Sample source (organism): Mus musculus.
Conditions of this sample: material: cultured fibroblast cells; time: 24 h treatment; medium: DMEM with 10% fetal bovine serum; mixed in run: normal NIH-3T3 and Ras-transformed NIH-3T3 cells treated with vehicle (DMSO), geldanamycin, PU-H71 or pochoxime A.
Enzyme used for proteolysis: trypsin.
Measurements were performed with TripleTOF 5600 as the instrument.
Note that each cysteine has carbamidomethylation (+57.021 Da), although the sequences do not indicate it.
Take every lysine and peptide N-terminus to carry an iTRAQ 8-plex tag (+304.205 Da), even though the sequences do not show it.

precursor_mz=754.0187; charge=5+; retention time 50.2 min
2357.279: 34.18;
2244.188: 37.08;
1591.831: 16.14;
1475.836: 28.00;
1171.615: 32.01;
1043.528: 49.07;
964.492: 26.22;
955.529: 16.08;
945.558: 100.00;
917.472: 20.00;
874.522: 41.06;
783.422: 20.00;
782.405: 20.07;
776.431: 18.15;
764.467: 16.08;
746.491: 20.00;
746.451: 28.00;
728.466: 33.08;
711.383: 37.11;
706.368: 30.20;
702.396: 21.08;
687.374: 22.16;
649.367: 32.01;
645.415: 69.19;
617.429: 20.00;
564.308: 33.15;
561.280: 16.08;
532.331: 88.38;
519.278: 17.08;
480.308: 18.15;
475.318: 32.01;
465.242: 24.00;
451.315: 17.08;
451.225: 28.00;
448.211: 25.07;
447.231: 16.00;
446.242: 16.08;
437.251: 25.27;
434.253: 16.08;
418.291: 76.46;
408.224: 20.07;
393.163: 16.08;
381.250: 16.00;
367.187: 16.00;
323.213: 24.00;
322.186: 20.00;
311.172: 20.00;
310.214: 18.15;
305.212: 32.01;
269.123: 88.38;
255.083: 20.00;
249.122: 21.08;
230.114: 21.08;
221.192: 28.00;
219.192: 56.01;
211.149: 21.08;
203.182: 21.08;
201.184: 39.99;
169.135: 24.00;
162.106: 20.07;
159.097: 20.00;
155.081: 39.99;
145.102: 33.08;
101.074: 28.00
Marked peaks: y2 +FR (322.19); y3 +E (451.23); y4 +L (564.31); y5 +F (711.38); y6 +A (782.41); y7++ +F (465.24); y8 +N (1043.53); y9 +K (1475.84); y16 (2244.19); y17 +L (2357.28); b1 +L (418.29); b2 +G (475.32); b3 +G (532.33); b4 +L (645.42); b5 +T (746.45); b6 +Q (874.52); b7 +A (945.56); y13-H2O++ (964.49); b5-H2O (728.47); internal PGN (269.12); whole tag (305.21)
Leading candidate: LGGLTQAPGNPVLAVQINQDKNFAFLEFR 99%
Modified residues: only the fixed ones | Bonds covered: 17 of 28 | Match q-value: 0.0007 | Protein match: Splicing factor U2AF 65 kDa subunit (U2af2, P26369) | Measured neutral mass: 3765.057 Da | Stretches of unproven order: P8-V12, A14-D20, F28-R29